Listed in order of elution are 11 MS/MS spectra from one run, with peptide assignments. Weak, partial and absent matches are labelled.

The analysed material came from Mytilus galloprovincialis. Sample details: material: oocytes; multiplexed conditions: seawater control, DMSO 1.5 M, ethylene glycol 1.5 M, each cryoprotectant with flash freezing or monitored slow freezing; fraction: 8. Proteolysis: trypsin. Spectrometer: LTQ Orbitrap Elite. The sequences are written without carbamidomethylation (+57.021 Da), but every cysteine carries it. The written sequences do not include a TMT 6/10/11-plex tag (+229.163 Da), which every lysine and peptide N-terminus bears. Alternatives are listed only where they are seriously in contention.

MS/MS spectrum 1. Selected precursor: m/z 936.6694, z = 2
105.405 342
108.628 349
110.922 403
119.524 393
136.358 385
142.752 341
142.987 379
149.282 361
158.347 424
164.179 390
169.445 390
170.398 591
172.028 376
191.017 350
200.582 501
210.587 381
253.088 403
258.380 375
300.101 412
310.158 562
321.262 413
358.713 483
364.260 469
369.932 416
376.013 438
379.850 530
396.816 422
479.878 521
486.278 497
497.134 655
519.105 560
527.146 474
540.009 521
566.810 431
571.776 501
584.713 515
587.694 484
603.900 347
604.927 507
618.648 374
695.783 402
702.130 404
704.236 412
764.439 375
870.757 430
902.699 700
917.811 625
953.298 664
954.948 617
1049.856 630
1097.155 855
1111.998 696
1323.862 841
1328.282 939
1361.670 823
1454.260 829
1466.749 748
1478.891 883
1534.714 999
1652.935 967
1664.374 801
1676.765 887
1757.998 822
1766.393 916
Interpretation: unidentified

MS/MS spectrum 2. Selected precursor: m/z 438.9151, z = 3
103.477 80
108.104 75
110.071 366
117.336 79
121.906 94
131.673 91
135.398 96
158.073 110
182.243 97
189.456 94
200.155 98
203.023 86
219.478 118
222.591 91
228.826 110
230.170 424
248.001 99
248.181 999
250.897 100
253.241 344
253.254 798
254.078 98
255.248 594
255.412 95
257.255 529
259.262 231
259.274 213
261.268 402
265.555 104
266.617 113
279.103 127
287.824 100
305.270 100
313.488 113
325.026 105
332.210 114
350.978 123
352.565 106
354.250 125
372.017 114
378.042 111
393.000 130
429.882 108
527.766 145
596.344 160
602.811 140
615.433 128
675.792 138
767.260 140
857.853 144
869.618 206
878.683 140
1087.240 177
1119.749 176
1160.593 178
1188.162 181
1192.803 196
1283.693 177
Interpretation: no confident match

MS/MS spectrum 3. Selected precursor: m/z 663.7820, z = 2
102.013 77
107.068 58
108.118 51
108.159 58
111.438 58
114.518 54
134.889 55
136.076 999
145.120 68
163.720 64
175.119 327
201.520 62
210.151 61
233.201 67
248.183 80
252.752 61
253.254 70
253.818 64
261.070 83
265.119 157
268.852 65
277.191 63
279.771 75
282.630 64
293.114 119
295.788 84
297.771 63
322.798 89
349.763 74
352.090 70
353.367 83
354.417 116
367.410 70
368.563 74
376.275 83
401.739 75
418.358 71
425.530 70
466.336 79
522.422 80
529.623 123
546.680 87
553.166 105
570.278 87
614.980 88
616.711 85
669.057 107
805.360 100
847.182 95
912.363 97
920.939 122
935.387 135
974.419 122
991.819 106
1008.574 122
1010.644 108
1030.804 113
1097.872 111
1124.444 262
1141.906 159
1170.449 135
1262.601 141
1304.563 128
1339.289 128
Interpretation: no reliable match

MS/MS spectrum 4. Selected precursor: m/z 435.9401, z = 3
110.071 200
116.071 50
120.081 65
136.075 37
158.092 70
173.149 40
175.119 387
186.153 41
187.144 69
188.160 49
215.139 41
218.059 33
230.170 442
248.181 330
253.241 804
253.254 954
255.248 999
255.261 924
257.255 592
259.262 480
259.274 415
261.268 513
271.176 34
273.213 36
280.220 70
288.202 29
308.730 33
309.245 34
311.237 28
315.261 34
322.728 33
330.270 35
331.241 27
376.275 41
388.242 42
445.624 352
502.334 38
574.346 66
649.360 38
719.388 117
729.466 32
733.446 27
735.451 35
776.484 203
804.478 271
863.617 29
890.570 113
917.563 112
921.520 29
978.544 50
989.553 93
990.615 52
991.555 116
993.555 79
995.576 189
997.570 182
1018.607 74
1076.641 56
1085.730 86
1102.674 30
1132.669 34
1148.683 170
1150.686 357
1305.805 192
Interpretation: KGCITIR
Estimated probability: 85%
Next best: something unlisted - 15%
Elemental formula: C51[13C]8H106N14[15N]2O14S
Theoretical neutral mass: 1304.8004 Da
Matched intensity: 18%
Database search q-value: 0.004
Stretches of unproven order: none
What each peak is: 158.092 is y1-17, 175.119 is y1, 230.170 is intact tag, 271.176 is y2-17, 288.202 is y2, 322.728 is b2^2, 502.334 is y4, 719.388 is y6, 776.484 is a3, 804.478 is b3, 917.563 is b4, 990.615 is a5, 1018.607 is b5, 1305.805 is p

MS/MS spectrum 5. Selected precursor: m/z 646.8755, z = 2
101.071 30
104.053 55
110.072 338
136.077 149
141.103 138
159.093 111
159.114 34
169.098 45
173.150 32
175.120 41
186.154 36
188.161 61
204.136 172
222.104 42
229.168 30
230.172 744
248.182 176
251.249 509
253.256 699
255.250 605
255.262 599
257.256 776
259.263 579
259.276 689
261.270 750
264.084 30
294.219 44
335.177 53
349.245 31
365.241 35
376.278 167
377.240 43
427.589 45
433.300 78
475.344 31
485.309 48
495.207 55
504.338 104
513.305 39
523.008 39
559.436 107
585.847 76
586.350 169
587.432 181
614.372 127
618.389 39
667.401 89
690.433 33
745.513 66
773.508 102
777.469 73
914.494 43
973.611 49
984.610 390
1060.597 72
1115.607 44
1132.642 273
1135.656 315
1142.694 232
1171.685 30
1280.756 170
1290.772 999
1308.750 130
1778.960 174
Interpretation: unidentified

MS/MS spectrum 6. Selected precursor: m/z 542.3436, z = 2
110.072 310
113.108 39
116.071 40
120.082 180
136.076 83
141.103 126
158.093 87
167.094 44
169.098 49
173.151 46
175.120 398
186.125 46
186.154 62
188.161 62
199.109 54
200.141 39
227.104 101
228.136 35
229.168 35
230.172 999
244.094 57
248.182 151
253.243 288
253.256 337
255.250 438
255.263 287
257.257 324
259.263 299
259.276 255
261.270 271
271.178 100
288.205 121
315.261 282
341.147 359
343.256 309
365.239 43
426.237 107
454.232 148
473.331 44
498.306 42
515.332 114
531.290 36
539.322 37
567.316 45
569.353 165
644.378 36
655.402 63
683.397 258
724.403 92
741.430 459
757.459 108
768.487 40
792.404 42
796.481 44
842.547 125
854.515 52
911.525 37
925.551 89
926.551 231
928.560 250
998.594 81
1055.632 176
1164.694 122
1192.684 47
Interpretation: IPENLLR
Estimated probability: 90%
Elemental formula: C46[13C]4H87N12[15N]O13
Theoretical neutral mass: 1082.6651 Da
Matched intensity: 42%
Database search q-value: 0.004
Stretches of unproven order: none
What each peak is: 158.093 is y1-17, 175.120 is y1, 230.172 is intact tag, 271.178 is y2-17, 288.205 is y2, 315.261 is a1, 341.147 is int. PEN, 343.256 is b1, 454.232 is int. PENL, 498.306 is y4-17, 515.332 is y4, 567.316 is int. PENLL, 569.353 is b3, 644.378 is y5, 655.402 is a4, 683.397 is b4, 724.403 is y6-17, 741.430 is y6, 768.487 is a5, 796.481 is b5

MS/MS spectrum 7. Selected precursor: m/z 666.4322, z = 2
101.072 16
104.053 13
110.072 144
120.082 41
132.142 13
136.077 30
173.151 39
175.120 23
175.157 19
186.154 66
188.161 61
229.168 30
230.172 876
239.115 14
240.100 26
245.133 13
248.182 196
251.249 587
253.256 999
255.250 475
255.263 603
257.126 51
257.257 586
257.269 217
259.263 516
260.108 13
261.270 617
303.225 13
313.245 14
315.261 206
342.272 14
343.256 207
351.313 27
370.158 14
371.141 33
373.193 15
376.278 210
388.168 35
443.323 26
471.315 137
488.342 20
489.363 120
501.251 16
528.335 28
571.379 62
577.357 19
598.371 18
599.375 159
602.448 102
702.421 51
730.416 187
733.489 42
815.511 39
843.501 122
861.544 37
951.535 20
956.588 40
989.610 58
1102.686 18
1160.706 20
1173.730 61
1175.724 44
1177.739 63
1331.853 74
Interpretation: IQQMLIK
Estimated probability: 85%
Next best: something unlisted - 15%
Elemental formula: C55[13C]8H112N12[15N]2O14S
Theoretical neutral mass: 1330.8412 Da
Matched intensity: 32%
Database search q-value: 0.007
Stretches of unproven order: none
What each peak is: 101.072 is immonium Q, 104.053 is immonium M, 230.172 is intact tag, 315.261 is a1, 343.256 is b1, 376.278 is y1, 443.323 is a2, 471.315 is b2, 489.363 is y2, 571.379 is a3, 599.375 is b3, 602.448 is y3, 702.421 is a4, 730.416 is b4, 733.489 is y4, 815.511 is a5, 843.501 is b5, 861.544 is y5, 956.588 is b6, 989.610 is y6, 1331.853 is p

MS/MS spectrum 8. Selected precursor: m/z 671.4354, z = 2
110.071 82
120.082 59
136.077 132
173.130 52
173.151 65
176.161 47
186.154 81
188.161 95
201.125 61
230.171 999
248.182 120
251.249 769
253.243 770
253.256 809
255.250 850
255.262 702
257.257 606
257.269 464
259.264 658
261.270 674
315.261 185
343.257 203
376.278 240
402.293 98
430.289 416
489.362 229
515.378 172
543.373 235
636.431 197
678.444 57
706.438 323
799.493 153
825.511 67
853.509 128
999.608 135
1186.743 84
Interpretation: LSIYFLK
Estimated probability: 45%
Next best: LSIYFIK - 45%
Mass alone cannot separate the I and L versions.
What each peak is for the first candidate: 120.082 is immonium F, 136.077 is immonium Y, 230.171 is intact tag, 315.261 is a1, 343.257 is b1, 376.278 is y1, 402.293 is a2, 430.289 is b2, 489.362 is y2, 515.378 is a3, 543.373 is b3, 636.431 is y3, 678.444 is a4, 706.438 is b4, 799.493 is y4, 825.511 is a5, 853.509 is b5, 999.608 is y6

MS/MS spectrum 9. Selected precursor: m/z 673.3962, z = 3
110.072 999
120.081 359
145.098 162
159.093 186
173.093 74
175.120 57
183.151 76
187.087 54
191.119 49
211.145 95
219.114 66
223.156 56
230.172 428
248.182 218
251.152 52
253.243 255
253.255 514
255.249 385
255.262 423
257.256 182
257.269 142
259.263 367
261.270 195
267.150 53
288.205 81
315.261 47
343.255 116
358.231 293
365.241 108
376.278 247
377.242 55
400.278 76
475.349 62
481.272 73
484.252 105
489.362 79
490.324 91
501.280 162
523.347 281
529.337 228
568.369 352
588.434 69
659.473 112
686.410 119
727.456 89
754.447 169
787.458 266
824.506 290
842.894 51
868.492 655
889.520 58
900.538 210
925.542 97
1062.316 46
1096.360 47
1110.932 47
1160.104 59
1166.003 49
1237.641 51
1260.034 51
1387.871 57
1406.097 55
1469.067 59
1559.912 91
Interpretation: QPLWNHLLTYFK
Estimated probability: 99%
Elemental formula: C93[13C]8H150N20[15N]2O21
Theoretical neutral mass: 2017.1555 Da
Matched intensity: 43%
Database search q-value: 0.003
Stretches of unproven order: P2-L3, H6-L7
What each peak is: 110.072 is immonium H, 120.081 is immonium F, 159.093 is immonium W, 230.172 is intact tag, 358.231 is b1, 376.278 is y1, 523.347 is y2, 568.369 is b3, 686.410 is y3, 754.447 is b4, 787.458 is y4, 868.492 is b5, 900.538 is y5

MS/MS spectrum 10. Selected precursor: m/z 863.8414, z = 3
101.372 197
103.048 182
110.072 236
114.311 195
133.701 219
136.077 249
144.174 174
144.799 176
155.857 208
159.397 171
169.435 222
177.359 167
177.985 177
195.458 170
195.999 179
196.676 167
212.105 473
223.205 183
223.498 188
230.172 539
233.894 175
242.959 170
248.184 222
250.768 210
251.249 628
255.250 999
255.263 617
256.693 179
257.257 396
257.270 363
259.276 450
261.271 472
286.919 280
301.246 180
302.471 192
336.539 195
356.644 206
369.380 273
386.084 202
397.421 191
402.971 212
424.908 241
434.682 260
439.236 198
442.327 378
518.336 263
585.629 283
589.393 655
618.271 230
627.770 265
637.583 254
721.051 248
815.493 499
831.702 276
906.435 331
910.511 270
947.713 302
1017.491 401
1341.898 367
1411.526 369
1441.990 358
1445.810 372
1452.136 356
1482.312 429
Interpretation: VLFPEISLVPNIQGSTTTSK
Estimated probability: 25%
Next best: something unlisted - 75%
What each peak is: 230.172 is intact tag, 301.246 is a1, 442.327 is b2, 589.393 is b3, 815.493 is b5, 910.511 is y7

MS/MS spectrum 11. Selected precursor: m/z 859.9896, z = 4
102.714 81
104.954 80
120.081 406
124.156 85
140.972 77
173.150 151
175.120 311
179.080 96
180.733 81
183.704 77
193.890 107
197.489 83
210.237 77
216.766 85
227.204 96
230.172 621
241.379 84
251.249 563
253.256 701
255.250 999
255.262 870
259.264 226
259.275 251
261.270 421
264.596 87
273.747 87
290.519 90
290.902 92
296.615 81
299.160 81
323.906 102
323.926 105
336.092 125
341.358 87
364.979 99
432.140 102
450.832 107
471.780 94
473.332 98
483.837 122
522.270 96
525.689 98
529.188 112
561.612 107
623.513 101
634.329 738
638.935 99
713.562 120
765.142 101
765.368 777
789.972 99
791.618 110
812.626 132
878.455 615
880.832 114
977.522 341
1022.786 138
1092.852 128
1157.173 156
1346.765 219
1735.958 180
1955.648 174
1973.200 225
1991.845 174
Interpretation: STSEMLVFFTKFLTPEKLQFAER
Estimated probability: 90%
Elemental formula: C152[13C]12H257N32[15N]3O42S
Theoretical neutral mass: 3435.9085 Da
Matched intensity: 32%
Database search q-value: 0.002
Stretches of unproven order: S1-E4, F9-T14, P15-Q19, F20-E22
What each peak is: 120.081 is immonium F, 175.120 is y1, 230.172 is intact tag, 522.270 is y4, 634.329 is b4, 765.368 is b5, 878.455 is b6, 977.522 is b7, 1157.173 is y15^2, 1346.765 is y9